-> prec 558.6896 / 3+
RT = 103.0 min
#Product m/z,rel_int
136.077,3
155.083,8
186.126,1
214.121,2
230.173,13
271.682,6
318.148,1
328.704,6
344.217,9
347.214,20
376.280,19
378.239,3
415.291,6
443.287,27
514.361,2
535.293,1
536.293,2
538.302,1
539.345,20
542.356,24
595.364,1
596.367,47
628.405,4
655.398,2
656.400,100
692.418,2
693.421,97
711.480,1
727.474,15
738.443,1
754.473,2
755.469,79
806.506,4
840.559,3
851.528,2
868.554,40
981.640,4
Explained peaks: 376.280: y1 +K[TMT6plex], 539.345: y2 +Y, 596.367: y3 +G, 693.421: y4 +P, 347.214: y4 2+, 806.506: y5 +I, 378.239: y8 3+ +NVL, 344.217: b1 +[TMT6plex]-N, 443.287: b2 +V, 542.356: b3 +V, 656.400: b4 +N, 755.469: b5 +V, 868.554: b6 +L, 981.640: b7 +I, 738.443: b5-NH3, 851.528: b6-NH3, 415.291: a2, 514.361: a3, 628.405: a4, 727.474: a5, 840.559: a6, 155.083: int. PG, 186.126: int. VN-CO, 214.121: int. VN, 318.148: int. PGY, 136.077: immonium Y, 230.173: cleaved tag
Sequence: [TMT6plex]-NVVNVLIPGYK[TMT6plex] (very high)
PTMs: a TMT 6/10/11-plex tag on the N-terminus and a TMT 6/10/11-plex tag on K11
Monoisotopic mass: 1673.0282 Da
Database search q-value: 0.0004
From protein: Putative ATP-dependent helicase (Dhaf_4009, B8FT03)
Measured neutral mass: 1673.047 Da
Order not fixed by the main ion series: none

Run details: Sample organism: Desulfitobacterium hafniense DCB-2. Experimental condition: strain: DCB-2; material: cells; extract: OFF-Gel peptide fraction; fraction: 12. Digestion enzyme: trypsin. MS instrument: Orbitrap Fusion Lumos | fragmentation: HCD.